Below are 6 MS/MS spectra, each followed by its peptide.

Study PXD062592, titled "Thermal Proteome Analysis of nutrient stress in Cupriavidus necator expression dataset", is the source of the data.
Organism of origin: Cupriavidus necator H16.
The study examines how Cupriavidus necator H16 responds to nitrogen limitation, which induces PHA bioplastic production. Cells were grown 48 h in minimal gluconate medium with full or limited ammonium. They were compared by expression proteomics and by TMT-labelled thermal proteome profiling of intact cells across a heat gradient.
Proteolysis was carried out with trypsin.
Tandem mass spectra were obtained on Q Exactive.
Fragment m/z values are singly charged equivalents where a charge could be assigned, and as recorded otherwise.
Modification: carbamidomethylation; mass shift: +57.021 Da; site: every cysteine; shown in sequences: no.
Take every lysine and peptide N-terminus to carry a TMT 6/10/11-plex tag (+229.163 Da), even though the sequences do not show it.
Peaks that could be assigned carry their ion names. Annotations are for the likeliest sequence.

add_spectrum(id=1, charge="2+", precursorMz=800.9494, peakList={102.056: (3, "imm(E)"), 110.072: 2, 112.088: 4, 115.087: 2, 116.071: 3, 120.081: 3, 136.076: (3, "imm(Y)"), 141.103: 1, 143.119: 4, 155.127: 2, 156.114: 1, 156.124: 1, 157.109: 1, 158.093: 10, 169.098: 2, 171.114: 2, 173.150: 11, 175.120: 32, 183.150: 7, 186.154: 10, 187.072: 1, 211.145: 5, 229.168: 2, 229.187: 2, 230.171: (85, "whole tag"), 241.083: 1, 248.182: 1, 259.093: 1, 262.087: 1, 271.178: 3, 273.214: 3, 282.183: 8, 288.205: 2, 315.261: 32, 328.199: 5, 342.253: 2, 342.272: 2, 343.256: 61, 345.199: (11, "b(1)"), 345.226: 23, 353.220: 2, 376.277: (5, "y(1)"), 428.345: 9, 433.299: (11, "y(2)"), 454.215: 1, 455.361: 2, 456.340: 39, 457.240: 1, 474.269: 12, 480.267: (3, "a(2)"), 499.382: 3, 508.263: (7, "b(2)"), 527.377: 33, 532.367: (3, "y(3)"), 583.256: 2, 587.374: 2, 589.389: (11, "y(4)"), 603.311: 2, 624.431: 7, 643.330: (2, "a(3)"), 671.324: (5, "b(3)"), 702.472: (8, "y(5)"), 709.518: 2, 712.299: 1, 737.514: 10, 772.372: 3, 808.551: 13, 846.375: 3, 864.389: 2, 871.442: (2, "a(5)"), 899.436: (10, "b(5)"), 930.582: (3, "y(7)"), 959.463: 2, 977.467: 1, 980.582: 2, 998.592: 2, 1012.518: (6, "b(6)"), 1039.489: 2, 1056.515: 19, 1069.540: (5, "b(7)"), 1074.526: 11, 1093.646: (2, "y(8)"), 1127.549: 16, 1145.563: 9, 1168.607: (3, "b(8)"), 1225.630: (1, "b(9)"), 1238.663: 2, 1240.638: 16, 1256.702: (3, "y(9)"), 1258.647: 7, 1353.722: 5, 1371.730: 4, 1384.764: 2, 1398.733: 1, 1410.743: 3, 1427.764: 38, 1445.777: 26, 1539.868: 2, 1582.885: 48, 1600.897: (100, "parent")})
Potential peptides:
* DYYEVLGVGK (0.90)
PTMs: only the fixed ones
Bonds covered: 8 of 9
Organism: Cupriavidus necator
Residues the ladder does not order: E4-V5

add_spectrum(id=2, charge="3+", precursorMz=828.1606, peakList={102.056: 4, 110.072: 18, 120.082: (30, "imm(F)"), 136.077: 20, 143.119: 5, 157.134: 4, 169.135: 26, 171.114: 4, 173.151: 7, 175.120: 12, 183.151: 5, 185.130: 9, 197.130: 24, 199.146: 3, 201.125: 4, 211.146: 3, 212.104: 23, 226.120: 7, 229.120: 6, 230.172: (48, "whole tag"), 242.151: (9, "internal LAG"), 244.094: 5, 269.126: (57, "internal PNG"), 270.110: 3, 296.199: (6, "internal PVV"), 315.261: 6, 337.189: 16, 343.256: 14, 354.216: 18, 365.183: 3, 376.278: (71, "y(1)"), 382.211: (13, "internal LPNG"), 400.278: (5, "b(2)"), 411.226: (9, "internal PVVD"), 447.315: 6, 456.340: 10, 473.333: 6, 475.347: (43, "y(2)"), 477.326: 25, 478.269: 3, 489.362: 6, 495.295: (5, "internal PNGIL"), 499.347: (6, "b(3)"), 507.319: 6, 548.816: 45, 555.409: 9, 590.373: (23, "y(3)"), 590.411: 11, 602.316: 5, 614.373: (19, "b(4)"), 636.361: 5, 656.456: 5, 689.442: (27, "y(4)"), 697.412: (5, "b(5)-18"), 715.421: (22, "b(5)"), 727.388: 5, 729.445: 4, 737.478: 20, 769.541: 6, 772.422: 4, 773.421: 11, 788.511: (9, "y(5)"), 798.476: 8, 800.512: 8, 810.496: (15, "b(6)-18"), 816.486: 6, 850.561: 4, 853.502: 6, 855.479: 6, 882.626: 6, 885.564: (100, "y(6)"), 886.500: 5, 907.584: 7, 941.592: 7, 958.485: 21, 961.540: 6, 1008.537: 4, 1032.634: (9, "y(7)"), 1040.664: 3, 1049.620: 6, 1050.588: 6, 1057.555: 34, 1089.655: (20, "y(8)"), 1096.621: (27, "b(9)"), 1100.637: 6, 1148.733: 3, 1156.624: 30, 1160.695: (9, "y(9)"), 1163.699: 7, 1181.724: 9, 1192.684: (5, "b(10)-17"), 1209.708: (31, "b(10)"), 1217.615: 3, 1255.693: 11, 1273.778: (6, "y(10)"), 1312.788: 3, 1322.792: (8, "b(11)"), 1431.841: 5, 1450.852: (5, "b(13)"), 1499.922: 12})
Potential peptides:
* GIVDTLPNGILAGFPVVDVK (0.98)
PTMs: only the fixed ones
Bonds covered: 15 of 19
Organism: Cupriavidus necator
Residues the ladder does not order: G1-I2, L6-G9

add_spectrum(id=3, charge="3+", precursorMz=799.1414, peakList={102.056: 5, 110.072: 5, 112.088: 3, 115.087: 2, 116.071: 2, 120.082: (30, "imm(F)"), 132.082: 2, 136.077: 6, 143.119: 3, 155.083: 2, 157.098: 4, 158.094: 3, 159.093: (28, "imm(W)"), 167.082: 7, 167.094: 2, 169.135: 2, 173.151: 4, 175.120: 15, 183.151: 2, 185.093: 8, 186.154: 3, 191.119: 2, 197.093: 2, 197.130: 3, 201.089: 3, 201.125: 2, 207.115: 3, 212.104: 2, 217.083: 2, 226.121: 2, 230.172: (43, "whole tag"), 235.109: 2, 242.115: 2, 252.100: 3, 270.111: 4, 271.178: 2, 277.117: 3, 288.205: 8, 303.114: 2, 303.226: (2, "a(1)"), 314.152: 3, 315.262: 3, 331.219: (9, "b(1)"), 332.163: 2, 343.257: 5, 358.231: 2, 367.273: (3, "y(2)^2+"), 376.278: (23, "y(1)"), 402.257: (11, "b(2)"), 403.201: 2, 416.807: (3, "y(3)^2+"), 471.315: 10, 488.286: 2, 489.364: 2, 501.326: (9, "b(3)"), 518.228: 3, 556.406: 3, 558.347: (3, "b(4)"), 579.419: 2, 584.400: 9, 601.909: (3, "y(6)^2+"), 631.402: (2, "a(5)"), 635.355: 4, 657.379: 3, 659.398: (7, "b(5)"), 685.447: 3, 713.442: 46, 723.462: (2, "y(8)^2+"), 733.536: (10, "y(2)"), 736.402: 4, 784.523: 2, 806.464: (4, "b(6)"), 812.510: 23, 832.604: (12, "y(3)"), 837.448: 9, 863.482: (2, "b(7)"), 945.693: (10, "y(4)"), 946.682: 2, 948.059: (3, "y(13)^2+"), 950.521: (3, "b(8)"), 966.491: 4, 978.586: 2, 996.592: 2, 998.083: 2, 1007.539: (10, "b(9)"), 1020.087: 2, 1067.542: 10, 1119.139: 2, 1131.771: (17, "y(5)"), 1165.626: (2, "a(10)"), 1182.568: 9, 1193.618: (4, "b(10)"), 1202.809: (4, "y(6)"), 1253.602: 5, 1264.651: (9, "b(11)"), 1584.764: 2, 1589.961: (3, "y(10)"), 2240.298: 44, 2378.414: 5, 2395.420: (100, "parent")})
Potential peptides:
* TAVGTFGSGWAWLVKK (0.99)
PTMs: only the fixed ones
Bonds covered: 15 of 15
Organism: Cupriavidus necator
Residues the ladder does not order: none

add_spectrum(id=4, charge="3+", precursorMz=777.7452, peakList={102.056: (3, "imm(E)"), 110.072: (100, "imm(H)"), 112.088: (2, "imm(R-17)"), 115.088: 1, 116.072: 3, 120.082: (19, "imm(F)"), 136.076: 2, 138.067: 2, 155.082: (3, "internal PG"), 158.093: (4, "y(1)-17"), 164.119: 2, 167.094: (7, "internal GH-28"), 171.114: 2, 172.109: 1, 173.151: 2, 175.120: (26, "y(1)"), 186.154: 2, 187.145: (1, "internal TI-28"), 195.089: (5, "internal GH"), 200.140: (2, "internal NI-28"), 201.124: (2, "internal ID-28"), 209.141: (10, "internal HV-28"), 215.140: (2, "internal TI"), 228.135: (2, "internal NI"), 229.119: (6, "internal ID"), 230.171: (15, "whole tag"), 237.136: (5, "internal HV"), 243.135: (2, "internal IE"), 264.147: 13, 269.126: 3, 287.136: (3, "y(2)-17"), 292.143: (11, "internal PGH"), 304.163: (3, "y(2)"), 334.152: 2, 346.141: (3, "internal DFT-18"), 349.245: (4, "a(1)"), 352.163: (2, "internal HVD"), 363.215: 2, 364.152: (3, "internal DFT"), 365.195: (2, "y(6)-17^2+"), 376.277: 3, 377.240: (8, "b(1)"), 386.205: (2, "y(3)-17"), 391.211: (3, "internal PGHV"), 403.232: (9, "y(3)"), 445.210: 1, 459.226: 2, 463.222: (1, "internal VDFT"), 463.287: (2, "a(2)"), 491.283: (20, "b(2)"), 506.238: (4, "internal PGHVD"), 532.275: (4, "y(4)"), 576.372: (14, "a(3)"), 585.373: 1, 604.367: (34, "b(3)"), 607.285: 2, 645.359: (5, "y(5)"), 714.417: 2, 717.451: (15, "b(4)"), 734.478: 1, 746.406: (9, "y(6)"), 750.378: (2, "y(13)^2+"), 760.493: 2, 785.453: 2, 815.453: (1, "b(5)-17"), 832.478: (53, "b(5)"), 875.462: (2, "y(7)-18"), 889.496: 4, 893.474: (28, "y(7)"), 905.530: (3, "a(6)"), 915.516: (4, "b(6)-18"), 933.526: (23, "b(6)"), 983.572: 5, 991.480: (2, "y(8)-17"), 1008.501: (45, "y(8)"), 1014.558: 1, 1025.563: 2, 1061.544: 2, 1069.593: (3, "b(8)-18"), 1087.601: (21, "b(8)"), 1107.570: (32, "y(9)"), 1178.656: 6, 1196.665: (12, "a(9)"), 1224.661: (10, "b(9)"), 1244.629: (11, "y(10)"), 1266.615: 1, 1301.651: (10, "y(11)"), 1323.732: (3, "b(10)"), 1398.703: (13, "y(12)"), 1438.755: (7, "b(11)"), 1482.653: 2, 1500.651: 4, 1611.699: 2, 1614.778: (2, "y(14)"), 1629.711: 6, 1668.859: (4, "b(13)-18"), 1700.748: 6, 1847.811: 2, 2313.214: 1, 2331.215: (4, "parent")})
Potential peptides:
* FNIIDTPGHVDFTIEVER (0.99)
PTMs: only the fixed ones
Bonds covered: 17 of 17
Organism: Cupriavidus necator
Residues the ladder does not order: none

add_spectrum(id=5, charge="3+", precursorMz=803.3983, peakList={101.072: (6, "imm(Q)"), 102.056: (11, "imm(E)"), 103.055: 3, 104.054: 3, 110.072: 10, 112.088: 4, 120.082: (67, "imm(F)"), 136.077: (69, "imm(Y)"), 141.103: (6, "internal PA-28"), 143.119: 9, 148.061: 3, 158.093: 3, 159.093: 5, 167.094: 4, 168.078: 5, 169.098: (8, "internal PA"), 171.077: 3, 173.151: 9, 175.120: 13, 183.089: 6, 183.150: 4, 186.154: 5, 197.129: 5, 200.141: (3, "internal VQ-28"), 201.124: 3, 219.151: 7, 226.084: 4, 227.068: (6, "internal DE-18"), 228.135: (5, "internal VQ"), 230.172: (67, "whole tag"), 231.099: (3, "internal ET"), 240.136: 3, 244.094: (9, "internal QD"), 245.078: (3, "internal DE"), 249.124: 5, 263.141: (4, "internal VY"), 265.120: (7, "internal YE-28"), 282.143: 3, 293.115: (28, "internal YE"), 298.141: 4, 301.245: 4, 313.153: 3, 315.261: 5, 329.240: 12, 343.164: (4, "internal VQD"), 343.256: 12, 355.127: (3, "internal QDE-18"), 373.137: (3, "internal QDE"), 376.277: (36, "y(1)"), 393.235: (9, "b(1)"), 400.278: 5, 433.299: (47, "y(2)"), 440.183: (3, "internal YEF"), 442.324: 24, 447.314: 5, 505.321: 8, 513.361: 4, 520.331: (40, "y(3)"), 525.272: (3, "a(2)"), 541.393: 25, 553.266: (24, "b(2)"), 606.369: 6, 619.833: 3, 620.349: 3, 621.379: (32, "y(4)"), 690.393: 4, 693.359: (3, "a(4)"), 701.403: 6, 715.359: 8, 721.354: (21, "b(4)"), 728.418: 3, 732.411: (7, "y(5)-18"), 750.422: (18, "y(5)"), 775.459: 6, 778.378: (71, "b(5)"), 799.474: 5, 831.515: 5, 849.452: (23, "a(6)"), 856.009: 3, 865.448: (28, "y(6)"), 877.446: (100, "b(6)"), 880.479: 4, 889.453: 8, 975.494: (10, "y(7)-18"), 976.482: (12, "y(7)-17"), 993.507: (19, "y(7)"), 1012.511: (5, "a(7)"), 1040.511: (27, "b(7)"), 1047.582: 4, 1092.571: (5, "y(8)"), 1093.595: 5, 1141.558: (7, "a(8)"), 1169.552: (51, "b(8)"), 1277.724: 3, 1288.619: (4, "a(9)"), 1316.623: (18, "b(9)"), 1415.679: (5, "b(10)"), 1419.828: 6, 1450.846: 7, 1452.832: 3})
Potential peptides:
* YCPAGVYEFVQDETSGK (0.99)
PTMs: only the fixed ones
Bonds covered: 15 of 16
Organism: Cupriavidus necator
Residues the ladder does not order: P3-A4

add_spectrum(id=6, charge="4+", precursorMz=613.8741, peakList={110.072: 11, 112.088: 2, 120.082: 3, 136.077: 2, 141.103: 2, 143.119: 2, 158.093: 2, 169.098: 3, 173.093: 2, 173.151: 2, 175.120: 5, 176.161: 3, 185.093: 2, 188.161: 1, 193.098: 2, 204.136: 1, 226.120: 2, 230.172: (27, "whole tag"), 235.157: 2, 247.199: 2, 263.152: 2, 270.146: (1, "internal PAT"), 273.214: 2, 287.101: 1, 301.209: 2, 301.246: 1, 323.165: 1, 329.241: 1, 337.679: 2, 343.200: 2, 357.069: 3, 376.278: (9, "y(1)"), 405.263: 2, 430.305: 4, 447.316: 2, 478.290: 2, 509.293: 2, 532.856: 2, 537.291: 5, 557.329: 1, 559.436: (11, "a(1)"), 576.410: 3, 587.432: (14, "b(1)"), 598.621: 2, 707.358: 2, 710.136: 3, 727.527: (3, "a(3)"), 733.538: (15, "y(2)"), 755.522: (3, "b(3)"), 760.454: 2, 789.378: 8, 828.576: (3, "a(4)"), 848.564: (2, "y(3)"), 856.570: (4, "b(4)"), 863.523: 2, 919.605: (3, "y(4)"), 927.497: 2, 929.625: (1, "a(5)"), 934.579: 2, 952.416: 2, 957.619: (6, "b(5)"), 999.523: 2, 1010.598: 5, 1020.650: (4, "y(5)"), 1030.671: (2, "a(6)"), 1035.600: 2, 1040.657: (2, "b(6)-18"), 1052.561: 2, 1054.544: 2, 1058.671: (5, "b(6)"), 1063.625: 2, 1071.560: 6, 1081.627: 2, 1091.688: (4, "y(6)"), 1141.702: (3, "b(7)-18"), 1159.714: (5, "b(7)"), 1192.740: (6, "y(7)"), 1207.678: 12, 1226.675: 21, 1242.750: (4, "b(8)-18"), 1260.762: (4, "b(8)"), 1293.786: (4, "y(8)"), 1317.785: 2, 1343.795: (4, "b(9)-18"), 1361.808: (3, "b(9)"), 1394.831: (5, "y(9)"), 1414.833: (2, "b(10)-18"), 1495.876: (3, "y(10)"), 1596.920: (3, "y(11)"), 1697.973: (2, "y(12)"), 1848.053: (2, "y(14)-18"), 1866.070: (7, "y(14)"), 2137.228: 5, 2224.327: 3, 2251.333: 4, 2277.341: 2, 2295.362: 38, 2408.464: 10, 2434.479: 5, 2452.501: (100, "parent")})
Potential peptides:
* KPATTTTTTATADKK (0.99)
PTMs: only the fixed ones
Bonds covered: 13 of 14
Organism: Cupriavidus necator
Residues the ladder does not order: P2-A3